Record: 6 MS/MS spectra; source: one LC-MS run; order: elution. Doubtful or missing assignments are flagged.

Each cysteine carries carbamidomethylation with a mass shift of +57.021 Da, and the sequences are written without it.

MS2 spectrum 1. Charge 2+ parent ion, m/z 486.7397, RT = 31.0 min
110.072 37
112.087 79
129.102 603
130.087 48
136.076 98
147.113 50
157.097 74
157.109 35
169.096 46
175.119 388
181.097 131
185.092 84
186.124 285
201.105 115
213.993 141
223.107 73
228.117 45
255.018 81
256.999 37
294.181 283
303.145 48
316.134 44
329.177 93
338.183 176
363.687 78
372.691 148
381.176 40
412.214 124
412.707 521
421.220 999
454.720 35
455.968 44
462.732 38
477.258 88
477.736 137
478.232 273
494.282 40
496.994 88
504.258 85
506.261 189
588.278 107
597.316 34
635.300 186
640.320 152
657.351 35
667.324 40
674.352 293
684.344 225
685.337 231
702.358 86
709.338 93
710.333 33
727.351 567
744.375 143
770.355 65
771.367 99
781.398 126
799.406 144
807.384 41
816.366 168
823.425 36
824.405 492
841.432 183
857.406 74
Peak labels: 175.119 (y1 +R), 338.183 (y2 +Y), 494.282 (y3 +R), 657.351 (y4 +Y), 329.177 (y4^2), 744.375 (y5 +S), 372.691 (y5^2), 841.432 (y6 +P), 421.220 (y6^2), 316.134 (b3 +MPS), 635.300 (b5 +YR), 157.109 (y1-H2O), 477.258 (y3-NH3), 640.320 (y4-NH3), 727.351 (y5-NH3), 363.687 (y5-H2O^2), 823.425 (y6-H2O), 824.405 (y6-NH3), 412.214 (y6-H2O^2), 412.707 (y6-NH3^2), 201.105 (a2), 477.736 (precursor-H2O^2), 478.232 (precursor-NH3^2), 157.097 (internal PS-CO), 185.092 (internal PS), 504.258 (internal PSYR), 667.324 (internal PSYRY), 112.087 (immonium R-NH3), 136.076 (immonium Y)
Peptide call: MPSYRYR (0.99)
Formula: C43H65N13O11S; Matched intensity: 57%; Measured neutral mass: 971.465 Da

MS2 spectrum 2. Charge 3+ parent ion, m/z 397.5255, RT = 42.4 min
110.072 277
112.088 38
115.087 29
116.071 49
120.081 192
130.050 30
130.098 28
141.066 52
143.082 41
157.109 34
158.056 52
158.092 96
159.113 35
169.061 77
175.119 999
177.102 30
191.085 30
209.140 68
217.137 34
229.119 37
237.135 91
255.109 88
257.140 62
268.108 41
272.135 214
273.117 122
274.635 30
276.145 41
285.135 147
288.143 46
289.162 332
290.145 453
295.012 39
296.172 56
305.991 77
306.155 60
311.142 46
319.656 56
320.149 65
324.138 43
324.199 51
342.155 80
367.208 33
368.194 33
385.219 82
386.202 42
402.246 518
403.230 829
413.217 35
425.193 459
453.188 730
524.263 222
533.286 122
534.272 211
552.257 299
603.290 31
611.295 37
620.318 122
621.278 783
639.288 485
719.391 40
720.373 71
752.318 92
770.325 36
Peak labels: 175.119 (y1 +R), 290.145 (y2 +N[+0.9840]), 403.230 (y3 +L), 534.272 (y4 +M), 720.373 (y6 +VS), 157.109 (y1-H2O), 158.092 (y1-NH3), 272.135 (y2-H2O), 273.117 (y2-NH3), 385.219 (y3-H2O), 386.202 (y3-NH3), 603.290 (y5-H2O), 169.061 (b2-H2O), 453.188 (b4-H2O), 552.257 (b5-H2O), 639.288 (b6-H2O), 320.149 (b6-H2O^2), 770.325 (b7-H2O), 209.140 (internal HV-CO), 229.119 (internal LN[+0.9840]), 237.135 (internal HV), 257.140 (internal FH-CO), 285.135 (internal FH), 342.155 (internal GFH), 110.072 (immonium H), 112.088 (immonium R-NH3), 120.081 (immonium F)
Peptide call: EGFHVSMLN[+0.9840]R (0.99)
Formula: C51H79N15O16S; Matched intensity: 60%; Measured neutral mass: 1189.555 Da

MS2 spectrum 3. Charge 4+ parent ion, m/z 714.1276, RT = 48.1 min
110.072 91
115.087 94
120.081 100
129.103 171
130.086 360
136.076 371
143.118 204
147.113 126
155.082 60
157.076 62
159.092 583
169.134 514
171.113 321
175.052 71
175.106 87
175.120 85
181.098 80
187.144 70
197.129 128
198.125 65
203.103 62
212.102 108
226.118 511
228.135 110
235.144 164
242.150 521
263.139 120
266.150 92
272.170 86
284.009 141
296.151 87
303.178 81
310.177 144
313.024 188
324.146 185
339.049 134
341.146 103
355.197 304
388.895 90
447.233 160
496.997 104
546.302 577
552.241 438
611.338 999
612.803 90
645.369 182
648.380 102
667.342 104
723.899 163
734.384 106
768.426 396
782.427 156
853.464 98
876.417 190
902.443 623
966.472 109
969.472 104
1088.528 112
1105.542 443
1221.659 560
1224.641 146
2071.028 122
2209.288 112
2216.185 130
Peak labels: 175.120 (y1 +R), 447.233 (y5), 546.302 (y6 +V), 645.369 (y7 +V), 782.427 (y8 +H), 853.464 (y9 +A), 1221.659 (y13), 611.338 (y13^2), 723.899 (y15^2 +PQ), 171.113 (b2 +AV), 242.150 (b3 +A), 143.118 (a2), 212.102 (internal PGG), 228.135 (internal GIG), 341.146 (internal PQD), 552.241 (internal PGGPQD), 110.072 (immonium H), 159.092 (immonium W)
Peptide call: AVAVWGIGTPGGPQDPQPGLTAHVVSAGGR as its M+1 isotope (0.90)
Formula: C126H198N38O38; Matched intensity: 41%; Measured neutral mass: 2852.481 Da (M+1 peak)

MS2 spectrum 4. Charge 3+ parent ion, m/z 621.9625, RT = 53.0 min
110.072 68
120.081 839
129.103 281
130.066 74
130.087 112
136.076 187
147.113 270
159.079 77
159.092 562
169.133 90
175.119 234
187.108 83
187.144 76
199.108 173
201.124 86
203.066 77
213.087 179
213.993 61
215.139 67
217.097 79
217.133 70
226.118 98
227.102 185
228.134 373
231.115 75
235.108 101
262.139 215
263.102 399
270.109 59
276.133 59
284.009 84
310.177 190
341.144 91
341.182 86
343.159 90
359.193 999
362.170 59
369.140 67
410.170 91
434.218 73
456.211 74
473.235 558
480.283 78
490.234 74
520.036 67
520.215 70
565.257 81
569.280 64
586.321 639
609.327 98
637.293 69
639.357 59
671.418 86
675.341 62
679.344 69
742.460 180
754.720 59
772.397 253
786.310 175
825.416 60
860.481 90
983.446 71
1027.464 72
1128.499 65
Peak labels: 147.113 (y1 +K), 262.139 (y2 +D), 359.193 (y3 +P), 473.235 (y4 +N), 586.321 (y5 +I), 772.397 (y6 +W), 263.102 (b2 +FD), 362.170 (b3 +V), 490.234 (b4 +Q), 637.293 (b5 +F), 129.103 (y1-H2O), 130.087 (y1-NH3), 341.182 (y3-H2O), 456.211 (y4-NH3), 983.446 (y8-NH3), 235.108 (a2), 199.108 (internal PE-CO), 213.087 (internal PD), 227.102 (internal PE), 228.134 (internal VQ), 276.133 (internal QF), 341.144 (internal PEN), 343.159 (internal DVQ), 120.081 (immonium F), 159.092 (immonium W)
Peptide call: FDVQFPENNWINPDK as its M+1 isotope (0.90)
Formula: C86H119N21O26; Matched intensity: 66%; Measured neutral mass: 1862.866 Da (M+1 peak)

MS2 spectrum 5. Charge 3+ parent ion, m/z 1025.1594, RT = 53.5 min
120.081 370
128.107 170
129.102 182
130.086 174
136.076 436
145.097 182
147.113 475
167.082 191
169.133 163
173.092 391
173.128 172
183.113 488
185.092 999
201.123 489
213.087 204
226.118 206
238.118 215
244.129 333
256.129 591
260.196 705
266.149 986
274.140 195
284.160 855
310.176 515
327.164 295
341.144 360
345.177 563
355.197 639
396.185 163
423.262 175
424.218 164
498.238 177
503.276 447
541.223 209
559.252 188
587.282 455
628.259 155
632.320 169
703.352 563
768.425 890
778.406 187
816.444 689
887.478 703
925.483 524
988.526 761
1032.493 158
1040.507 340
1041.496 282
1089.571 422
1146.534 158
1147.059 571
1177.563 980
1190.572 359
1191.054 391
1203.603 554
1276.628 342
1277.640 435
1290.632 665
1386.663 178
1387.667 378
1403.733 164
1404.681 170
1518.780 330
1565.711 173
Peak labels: 147.113 (y1 +K), 260.196 (y2 +L), 503.276 (y4 +QD), 778.406 (y6 +FQ), 925.483 (y7 +F), 1040.507 (y8 +D), 1177.563 (y9 +H), 1276.628 (y10 +V), 1404.681 (y11 +Q), 1146.534 (y19^2), 201.123 (b2 +VT), 129.102 (y1-H2O), 130.086 (y1-NH3), 1386.663 (y11-H2O), 1387.667 (y11-NH3), 183.113 (b2-H2O), 284.160 (b3-H2O), 355.197 (b4-H2O), 173.128 (a2), 226.118 (internal TAA-H2O), 244.129 (internal TAA), 256.129 (internal TTA-H2O), 274.140 (internal TTA), 341.144 (internal PDQ), 345.177 (internal TTAA), 541.223 (internal PDQEA), 628.259 (internal PDQEAS), 120.081 (immonium F), 136.076 (immonium Y), 1277.640 (y10 isotope)
Peptide call: VTTAASYSPDQEASFLQVHDFFQQDLK as its M+1 isotope (0.90)
Formula: C138H202N34O46; Matched intensity: 47%; Measured neutral mass: 3072.456 Da (M+1 peak)

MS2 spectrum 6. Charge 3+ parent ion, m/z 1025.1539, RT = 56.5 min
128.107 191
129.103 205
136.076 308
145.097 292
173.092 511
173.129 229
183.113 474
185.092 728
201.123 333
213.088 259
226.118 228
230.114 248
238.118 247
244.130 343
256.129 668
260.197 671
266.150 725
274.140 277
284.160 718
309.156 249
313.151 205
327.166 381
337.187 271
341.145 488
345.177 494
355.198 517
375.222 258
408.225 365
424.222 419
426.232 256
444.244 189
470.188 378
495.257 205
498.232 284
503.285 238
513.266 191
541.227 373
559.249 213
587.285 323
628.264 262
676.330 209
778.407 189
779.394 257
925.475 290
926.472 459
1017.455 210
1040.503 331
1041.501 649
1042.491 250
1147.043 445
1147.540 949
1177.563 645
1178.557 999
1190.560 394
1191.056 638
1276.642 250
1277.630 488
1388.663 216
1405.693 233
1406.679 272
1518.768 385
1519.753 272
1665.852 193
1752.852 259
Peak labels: 260.197 (y2 +LK), 375.222 (y3 +D), 503.285 (y4 +Q), 779.394 (y6 +FQ[+0.9840]), 926.472 (y7 +F), 1041.501 (y8 +D), 1178.557 (y9 +H), 1277.630 (y10 +V), 1405.693 (y11 +Q), 1518.768 (y12 +L), 1665.852 (y13 +F), 1752.852 (y14 +S), 1147.043 (y19^2), 1190.560 (y20^2 +S), 201.123 (b2 +VT), 444.244 (b5 +TAA), 129.103 (y1-H2O), 1388.663 (y11-NH3), 183.113 (b2-H2O), 284.160 (b3-H2O), 355.198 (b4-H2O), 426.232 (b5-H2O), 513.266 (b6-H2O), 676.330 (b7-H2O), 173.129 (a2), 145.097 (internal TA-CO), 173.092 (internal TA), 185.092 (internal SP), 213.088 (internal PD), 226.118 (internal TAA-H2O), 230.114 (internal AAS), 244.130 (internal TAA), 256.129 (internal TTA-H2O), 274.140 (internal TTA), 341.145 (internal PDQ), 345.177 (internal TTAA), 470.188 (internal PDQE), 541.227 (internal PDQEA), 628.264 (internal PDQEAS), 136.076 (immonium Y), 1147.540 (y19^2 isotope), 1191.056 (y20^2 isotope)
Peptide call: VTTAASYSPDQEASFLQVHDFFQ[+0.9840]QDLK (0.70); or VTTAASYSPDQEASFLQ[+0.9840]VHDFFQQDLK (0.25)
Measured neutral mass: 3072.440 Da

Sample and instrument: Organism(s): Homo sapiens. Enzyme: trypsin. Fragmentation was done with HCD.